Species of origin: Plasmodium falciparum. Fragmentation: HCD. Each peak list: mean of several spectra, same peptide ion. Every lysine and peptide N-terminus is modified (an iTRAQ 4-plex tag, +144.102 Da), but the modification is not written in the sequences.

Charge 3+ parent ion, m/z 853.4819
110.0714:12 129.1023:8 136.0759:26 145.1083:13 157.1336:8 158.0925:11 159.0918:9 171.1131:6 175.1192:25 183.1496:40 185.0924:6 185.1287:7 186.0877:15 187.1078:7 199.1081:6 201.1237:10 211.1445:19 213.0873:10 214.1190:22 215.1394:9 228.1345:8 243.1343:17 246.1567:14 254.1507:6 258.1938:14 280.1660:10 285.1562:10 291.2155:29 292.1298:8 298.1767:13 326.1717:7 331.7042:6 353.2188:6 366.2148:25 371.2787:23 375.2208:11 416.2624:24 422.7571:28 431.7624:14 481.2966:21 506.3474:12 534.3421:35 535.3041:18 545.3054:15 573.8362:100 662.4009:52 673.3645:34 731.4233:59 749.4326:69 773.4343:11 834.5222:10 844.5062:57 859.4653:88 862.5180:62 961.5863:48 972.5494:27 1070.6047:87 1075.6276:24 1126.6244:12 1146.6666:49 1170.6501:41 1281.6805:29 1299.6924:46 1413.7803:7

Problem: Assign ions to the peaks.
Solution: 175.1192 [y1 +R] | 246.1567 [y2 +A] | 416.2624 [y4 +AV] | 545.3054 [y5 +E] | 673.3645 [y6 +Q] | 859.4653 [y8 +SV] | 972.5494 [y9 +I] | 535.3041 [y10^2 +P] | 1170.6501 [y11 +T] | 1299.6924 [y12 +E] | 258.1938 [b1 +L] | 371.2787 [b2 +L] | 534.3421 [b3 +Y] | 662.4009 [b4 +Q] | 749.4326 [b5 +S] | 862.5180 [b6 +L] | 961.5863 [b7 +V] | 1075.6276 [b8 +N] | 1146.6666 [b9 +A] | 158.0925 [y1-NH3] | 1281.6805 [y12-H2O] | 731.4233 [b5-H2O] | 844.5062 [b6-H2O] | 506.3474 [a3] | 834.5222 [a6] | 157.1336 [internal AI-CO] | 171.1131 [internal AV] | 183.1496 [internal PI-CO] | 185.1287 [internal AI] | 186.0877 [internal NA] | 187.1078 [internal SV] | 199.1081 [internal TP] | 201.1237 [internal SL] | 211.1445 [internal PI] | 214.1190 [internal VN] | 215.1394 [internal IE-CO] | 228.1345 [internal VQ] | 243.1343 [internal IE] | 280.1660 [internal PIS-H2O] | 285.1562 [internal VNA] | 292.1298 [internal YQ] | 298.1767 [internal PIS] | 136.0759 [imm Y] | 145.1083 [cleaved tag]

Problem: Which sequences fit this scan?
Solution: LLYQSLVNAIETPISVQEAVAR - 99%